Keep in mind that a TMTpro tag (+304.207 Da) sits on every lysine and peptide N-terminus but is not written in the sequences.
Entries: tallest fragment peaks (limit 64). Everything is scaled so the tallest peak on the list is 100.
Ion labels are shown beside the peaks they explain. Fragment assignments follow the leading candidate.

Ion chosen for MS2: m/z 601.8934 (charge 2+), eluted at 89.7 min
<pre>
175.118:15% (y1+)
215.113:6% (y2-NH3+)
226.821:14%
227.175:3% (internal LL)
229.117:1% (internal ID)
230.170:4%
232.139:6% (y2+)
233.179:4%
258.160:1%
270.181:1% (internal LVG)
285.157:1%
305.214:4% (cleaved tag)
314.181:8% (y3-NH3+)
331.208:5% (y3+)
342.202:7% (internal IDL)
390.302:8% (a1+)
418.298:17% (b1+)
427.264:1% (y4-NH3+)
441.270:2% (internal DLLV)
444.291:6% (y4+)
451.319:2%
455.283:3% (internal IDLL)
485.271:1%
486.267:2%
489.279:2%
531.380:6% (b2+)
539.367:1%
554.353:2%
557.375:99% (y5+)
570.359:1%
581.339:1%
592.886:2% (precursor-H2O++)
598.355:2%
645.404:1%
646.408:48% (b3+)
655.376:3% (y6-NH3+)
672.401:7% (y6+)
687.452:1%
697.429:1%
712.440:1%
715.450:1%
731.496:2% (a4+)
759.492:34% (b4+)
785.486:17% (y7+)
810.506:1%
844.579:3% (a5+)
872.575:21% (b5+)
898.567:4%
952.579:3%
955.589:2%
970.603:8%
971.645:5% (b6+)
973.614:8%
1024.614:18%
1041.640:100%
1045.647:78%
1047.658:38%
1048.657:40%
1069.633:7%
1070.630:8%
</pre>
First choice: IIDLLVGR
P(correct): 99%
Alternative assignments: none close
Chemical formula: C49[13C]7H100N12[15N]2O14
Calculated mass: 1201.7719 Da
Precursor error: +0.3 ppm
Bonds covered: 7 of 7
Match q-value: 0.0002
Observed mass: 1201.772 Da

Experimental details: Protein digestion was performed with trypsin. Instrument for these spectra: Orbitrap Fusion Lumos.